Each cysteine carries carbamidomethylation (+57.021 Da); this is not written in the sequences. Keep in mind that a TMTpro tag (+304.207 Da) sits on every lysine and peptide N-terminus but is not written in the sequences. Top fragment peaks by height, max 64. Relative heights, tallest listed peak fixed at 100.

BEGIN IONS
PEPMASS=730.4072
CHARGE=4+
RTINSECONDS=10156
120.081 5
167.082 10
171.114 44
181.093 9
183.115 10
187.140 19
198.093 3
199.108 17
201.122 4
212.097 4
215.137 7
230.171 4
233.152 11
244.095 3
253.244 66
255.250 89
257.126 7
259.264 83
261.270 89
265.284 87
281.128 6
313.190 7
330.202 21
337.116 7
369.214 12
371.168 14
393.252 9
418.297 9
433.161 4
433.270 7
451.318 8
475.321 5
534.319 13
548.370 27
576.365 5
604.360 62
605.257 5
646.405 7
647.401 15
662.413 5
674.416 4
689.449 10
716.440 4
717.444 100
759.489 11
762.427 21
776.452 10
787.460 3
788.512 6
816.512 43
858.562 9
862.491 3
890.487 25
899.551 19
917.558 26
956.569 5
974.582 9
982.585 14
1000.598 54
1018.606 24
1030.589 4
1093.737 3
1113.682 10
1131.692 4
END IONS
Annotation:
mz,ion
451.32,y1 +K
548.37,y2 +P
662.41,y3 +N
776.45,y4 +N
433.27,b1 +Q
534.32,b2 +T
647.40,b3 +L
762.43,b4 +D
890.49,b5 +Q
862.49,a5
Call: QTLDQLSEIGQDVGQLLNNPK 0.90
Chemical formula: C114[13C]14H214N30[15N]4O42
Calculated monoisotopic mass: 2917.6006 Da
Precursor mass error: -0.3 ppm
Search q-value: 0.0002

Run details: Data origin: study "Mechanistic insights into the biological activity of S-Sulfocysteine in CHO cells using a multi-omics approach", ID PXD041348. The sample analysed here came from Cricetulus griseus. The sample: run type: fraction series; strain: CHO-K1 GS; material: cells; extract: tryptic peptides, high pH reversed-phase fraction; fraction: fraction 3. Proteins were digested with trypsin. Instrument for these spectra: timsTOF Pro.